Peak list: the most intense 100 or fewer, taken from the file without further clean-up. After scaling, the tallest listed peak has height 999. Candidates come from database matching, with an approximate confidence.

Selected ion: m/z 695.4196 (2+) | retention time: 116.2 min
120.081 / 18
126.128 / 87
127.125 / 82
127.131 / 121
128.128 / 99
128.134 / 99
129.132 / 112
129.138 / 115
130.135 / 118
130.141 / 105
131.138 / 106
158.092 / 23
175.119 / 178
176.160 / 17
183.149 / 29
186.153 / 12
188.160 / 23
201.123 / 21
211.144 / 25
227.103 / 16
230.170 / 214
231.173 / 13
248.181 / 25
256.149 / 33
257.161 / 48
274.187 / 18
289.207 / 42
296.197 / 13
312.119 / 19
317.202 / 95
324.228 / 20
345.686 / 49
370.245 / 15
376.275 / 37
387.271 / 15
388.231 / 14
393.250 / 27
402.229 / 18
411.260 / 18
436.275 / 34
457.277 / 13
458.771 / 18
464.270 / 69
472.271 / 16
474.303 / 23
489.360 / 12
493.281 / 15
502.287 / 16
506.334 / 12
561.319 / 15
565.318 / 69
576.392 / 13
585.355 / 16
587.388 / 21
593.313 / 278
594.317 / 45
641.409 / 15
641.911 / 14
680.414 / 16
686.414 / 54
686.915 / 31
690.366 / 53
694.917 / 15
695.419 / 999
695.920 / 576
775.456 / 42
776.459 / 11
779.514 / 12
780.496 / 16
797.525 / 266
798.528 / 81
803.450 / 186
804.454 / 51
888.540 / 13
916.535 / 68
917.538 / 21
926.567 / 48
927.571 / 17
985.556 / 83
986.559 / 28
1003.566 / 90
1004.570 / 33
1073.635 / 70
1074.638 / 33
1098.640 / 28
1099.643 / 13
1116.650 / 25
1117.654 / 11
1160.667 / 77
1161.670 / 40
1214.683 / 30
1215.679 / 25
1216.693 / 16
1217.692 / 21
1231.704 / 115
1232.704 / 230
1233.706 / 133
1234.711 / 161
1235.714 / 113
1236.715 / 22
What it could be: {"[+229.1629]-SFEPILSLVR": "99%"}
Precursor error: +1.2 ppm | Intensity explained: 79% | Bonds covered: 9 of 9 | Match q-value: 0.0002 | Order not shown by the fragments: none
Marked peaks: {"695.419": "precursor++", "695.920": "precursor++ isotope", "593.313": "b3", "797.525": "y7", "230.170": "whole tag", "803.450": "b5", "175.119": "y1", "127.131": "tag reporter", "130.135": "tag reporter", "129.138": "tag reporter", "129.132": "tag reporter", "131.138": "tag reporter", "130.141": "tag reporter", "128.128": "tag reporter", "128.134": "tag reporter", "317.202": "b1", "1003.566": "b7", "126.128": "tag reporter", "985.556": "b7-H2O", "127.125": "tag reporter", "798.528": "y7 isotope", "1073.635": "y9", "464.270": "b2", "565.318": "a3", "916.535": "b6", "686.414": "precursor-H2O++", "690.366": "b4", "804.454": "b5 isotope", "257.161": "y2-NH3", "926.567": "y8", "594.317": "b3 isotope", "289.207": "a1", "775.456": "a5", "436.275": "a2", "1004.570": "b7 isotope", "1074.638": "y9 isotope", "686.915": "precursor-H2O++ isotope", "183.149": "int PI-CO", "1098.640": "b8-H2O", "986.559": "b7-H2O isotope", "1116.650": "b8", "211.144": "int PI", "158.092": "y1-NH3", "474.303": "y4", "201.123": "int LS", "917.538": "b6 isotope", "587.388": "y5", "324.228": "int PIL", "411.260": "int PILS", "120.081": "Imm-F", "274.187": "y2", "927.571": "y8 isotope", "227.103": "int EP", "780.496": "y7-NH3", "387.271": "y3", "370.245": "y3-NH3", "457.277": "y4-NH3", "1099.643": "b8-H2O isotope", "231.173": "whole tag isotope", "888.540": "a6", "779.514": "y7-H2O", "1117.654": "b8 isotope", "776.459": "a5 isotope"}

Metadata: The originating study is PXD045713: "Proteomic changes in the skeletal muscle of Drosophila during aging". The sample analysed here came from Drosophila melanogaster. Recorded for this sample: run type: fraction series; strain: w1118; material: thorax (skeletal muscle), male; mixed conditions: age 1 week and 8 weeks; fraction: 12. Cleavage enzyme: trypsin. Spectra from Orbitrap Fusion, fragmentation method HCD.